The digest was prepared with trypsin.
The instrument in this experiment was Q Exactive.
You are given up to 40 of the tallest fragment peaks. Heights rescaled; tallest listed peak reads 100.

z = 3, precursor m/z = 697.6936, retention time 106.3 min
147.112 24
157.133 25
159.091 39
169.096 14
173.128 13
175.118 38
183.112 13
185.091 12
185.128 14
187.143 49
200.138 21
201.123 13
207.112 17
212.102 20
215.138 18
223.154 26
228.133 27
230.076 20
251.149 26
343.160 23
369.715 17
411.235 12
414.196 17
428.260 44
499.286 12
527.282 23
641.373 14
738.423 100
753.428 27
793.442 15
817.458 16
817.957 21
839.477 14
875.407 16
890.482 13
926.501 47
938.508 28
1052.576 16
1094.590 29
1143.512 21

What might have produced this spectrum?
ALDNILNDQPASTPNVPGVR (0.90)

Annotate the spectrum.
a2+ at 157.13 | int PA at 169.10 | y1+ at 175.12 | b2+ at 185.13 | int NI-CO at 200.14 | int PN at 212.10 | int NI at 228.13 | int DN at 230.08 | int LDN at 343.16 | y7++ at 369.72 | y4-NH3+ at 411.24 | b4+ at 414.20 | y4+ at 428.26 | a5+ at 499.29 | b5+ at 527.28 | y6+ at 641.37 | y7+ at 738.42 | y8+ at 839.48 | y9+ at 926.50 | y11+ at 1094.59

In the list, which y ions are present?
y1, y4, y6, y7, y8, y9 and y11.

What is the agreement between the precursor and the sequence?
Calc. m/z 697.6992, error -8.0 ppm.

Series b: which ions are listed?
b2, b4 and b5.